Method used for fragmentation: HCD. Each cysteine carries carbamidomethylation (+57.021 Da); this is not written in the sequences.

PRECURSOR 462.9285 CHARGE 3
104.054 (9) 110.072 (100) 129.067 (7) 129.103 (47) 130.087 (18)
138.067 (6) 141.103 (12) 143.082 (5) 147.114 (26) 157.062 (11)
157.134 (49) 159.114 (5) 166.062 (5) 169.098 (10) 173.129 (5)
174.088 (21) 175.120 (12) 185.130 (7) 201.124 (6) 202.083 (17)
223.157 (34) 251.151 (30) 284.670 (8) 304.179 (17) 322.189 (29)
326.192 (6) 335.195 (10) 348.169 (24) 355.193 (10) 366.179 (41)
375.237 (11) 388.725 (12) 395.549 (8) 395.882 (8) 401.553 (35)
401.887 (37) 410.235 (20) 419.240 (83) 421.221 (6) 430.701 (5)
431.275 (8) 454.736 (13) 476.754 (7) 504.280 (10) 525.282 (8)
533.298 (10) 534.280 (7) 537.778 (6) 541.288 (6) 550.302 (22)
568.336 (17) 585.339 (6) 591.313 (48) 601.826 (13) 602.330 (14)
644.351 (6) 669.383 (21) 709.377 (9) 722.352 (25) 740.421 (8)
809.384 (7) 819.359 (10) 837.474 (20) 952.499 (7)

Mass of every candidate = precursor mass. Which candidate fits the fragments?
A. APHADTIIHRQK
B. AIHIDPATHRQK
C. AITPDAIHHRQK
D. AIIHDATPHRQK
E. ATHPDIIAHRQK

Answer: B

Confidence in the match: almost certain
Identified fragments: 147.11 [y1]; 431.28 [y3]; 568.34 [y4]; 284.67 [y4++]; 669.38 [y5]; 335.20 [y5++]; 740.42 [y6]; 837.47 [y7]; 419.24 [y7++]; 952.50 [y8]; 476.75 [y8++]; 533.30 [y9++]; 601.83 [y10++]; 401.55 [y10+++]; 185.13 [b2]; 322.19 [b3]; 550.30 [b5]; 129.10 [y1-H2O]; 130.09 [y1-NH3]; 326.19 [y5-H2O++]; 410.24 [y7-H2O++]; 304.18 [b3-H2O]; 157.13 [a2]; 141.10 [int(PA-CO)]; 169.10 [int(PA)]; 223.16 [int(IH-CO)]; 251.15 [int(IH)]; 366.18 [int(HID)]; 110.07 [immonium H]; 401.89 [y10+++ iso1]; 602.33 [y10++ iso1]